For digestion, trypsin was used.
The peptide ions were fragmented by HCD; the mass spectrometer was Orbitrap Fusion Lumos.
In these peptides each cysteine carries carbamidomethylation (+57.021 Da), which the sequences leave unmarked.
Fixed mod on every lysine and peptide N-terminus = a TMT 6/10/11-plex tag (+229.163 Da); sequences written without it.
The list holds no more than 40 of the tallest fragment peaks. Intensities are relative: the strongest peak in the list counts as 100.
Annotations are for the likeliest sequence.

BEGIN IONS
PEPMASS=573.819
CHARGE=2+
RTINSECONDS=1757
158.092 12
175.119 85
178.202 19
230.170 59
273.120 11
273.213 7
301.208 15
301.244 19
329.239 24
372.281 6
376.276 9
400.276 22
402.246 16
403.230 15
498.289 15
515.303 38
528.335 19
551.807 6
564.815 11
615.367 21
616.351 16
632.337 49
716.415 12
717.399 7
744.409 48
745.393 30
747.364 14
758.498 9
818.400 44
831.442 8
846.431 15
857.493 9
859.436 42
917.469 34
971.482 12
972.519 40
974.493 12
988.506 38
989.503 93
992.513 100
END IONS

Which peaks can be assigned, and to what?
- y(1)-NH3, 158.092
- y(1), 175.119
- whole tag, 230.170
- y(2)-NH3, 273.120
- a(1), 301.244
- b(1), 329.239
- a(2), 372.281
- b(2), 400.276
- y(3), 403.230
- b(3), 528.335
- p-H2O++, 564.815
- b(4), 615.367
- a(5), 716.415
- b(5), 744.409
- y(6), 747.364
- y(7), 818.400
- b(6), 857.493
- b(7), 972.519

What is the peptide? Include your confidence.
{"VAQSELDR": 0.99}